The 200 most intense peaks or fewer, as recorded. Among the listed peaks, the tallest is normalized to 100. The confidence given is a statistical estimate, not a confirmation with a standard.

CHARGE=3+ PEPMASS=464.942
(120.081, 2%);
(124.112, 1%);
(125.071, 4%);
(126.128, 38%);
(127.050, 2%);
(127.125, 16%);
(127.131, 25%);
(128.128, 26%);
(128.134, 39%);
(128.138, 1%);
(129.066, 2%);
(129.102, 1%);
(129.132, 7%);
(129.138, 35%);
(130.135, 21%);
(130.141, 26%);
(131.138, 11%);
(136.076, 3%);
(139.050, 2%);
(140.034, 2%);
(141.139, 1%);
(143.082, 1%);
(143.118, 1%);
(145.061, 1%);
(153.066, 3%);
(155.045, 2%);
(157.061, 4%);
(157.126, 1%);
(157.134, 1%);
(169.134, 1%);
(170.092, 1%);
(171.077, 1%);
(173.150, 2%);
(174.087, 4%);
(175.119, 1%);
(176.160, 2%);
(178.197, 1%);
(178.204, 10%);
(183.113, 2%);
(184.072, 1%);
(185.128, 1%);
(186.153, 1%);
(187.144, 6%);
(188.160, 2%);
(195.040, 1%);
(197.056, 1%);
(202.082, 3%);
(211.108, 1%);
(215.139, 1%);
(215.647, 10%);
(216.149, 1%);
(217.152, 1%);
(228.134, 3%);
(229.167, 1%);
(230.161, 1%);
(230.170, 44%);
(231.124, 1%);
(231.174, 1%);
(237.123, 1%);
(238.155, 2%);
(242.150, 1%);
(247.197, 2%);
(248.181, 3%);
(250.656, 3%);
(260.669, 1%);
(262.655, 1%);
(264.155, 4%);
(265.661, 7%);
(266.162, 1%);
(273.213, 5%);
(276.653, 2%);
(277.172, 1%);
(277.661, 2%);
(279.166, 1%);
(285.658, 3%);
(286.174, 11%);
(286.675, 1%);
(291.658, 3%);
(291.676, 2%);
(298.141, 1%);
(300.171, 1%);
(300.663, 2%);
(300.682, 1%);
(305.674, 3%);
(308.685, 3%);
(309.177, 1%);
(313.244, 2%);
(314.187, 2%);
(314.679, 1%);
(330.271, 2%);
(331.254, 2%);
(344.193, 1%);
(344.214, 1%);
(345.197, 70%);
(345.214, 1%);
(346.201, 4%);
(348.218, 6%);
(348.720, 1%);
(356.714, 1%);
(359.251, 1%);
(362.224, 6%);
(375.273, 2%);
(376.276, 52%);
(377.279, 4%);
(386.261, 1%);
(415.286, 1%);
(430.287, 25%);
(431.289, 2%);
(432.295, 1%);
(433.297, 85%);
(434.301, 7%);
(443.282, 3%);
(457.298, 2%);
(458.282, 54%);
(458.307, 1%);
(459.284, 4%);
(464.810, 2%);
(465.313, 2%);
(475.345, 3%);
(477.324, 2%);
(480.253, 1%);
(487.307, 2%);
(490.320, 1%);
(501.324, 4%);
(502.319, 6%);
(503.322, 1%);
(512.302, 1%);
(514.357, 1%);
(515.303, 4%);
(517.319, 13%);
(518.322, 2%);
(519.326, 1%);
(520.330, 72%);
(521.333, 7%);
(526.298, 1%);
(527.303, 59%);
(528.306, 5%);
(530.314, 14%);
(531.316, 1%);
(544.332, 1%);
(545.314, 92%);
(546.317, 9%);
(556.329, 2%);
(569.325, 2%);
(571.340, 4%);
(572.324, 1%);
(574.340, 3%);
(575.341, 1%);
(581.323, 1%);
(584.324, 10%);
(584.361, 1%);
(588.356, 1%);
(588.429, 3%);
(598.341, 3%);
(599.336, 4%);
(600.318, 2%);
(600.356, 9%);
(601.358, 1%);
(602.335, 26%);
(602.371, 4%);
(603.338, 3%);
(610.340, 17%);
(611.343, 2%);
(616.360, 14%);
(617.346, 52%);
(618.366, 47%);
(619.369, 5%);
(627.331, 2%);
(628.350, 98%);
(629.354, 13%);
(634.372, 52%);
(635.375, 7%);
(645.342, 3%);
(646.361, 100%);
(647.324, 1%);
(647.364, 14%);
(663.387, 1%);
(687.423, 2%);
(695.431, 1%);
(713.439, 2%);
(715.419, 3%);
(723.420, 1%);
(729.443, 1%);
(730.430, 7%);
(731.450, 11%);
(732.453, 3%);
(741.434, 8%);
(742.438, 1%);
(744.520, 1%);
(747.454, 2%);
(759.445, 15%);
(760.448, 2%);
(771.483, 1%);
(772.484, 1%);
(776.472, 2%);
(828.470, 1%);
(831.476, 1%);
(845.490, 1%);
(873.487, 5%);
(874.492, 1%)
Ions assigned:
mz,ion
376.28,y1 +K[TMT6plex]
433.30,y2 +G
520.33,y3 +S
260.67,y3(2+)
634.37,y4 +N
747.45,y5 +L
345.20,b1 +[TMT6plex]-D
458.28,b2 +I
545.31,b3 +S
646.36,b4 +T
759.45,b5 +L
873.49,b6 +N
359.25,y1-NH3
415.29,y2-H2O
502.32,y3-H2O
616.36,y4-H2O
617.35,y4-NH3
308.69,y4-H2O(2+)
309.18,y4-NH3(2+)
729.44,y5-H2O
730.43,y5-NH3
831.48,y6-NH3
527.30,b3-H2O
628.35,b4-H2O
741.43,b5-H2O
430.29,a2
517.32,a3
618.37,a4
731.45,a5
845.49,a6
127.05,int SG-H2O
145.06,int SG
174.09,int NS-CO
184.07,int NS-H2O
187.14,int TL-CO
202.08,int NS
215.14,int TL
228.13,int LN
230.17,tag ion
126.13,reporter
127.13,reporter
127.13,reporter
128.13,reporter
128.13,reporter
128.14,reporter
129.13,reporter
129.14,reporter
130.14,reporter
130.14,reporter
131.14,reporter
231.17,tag ion+i
346.20,b1+i
377.28,y1+i
431.29,a2+i
432.30,a2+2i
434.30,y2+i
459.28,b2+i
503.32,y3-H2O+i
518.32,a3+i
521.33,y3+i
528.31,b3-H2O+i
546.32,b3+i
619.37,a4+i
629.35,b4-H2O+i
635.38,y4+i
647.36,b4+i
732.45,a5+i
742.44,b5-H2O+i
760.45,b5+i
874.49,b6+i
ID: [TMT6plex]-DISTLNSGK[TMT6plex]
Conf.: firm
Modified residues: a TMT 6/10/11-plex tag on the N-terminus and a TMT 6/10/11-plex tag on K9
Formula: C54[13C]8H107N13[15N]2O20
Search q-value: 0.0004
Residues the ladder does not order: none

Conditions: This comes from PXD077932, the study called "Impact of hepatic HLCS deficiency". This one is from Mus musculus. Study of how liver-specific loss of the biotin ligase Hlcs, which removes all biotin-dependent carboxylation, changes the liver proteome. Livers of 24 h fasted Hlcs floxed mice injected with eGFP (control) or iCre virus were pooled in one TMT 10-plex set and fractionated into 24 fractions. Recorded for this sample: run type: fraction series; material: liver; genotype: Hlcs floxed; time: 24 h fasted; tmt mix: eGFP-injected control and iCre-injected Hlcs liver knockout; fraction: 6. The proteins were cleaved with trypsin. The fragmentation method was HCD, and the measurements were made on Orbitrap Fusion Lumos.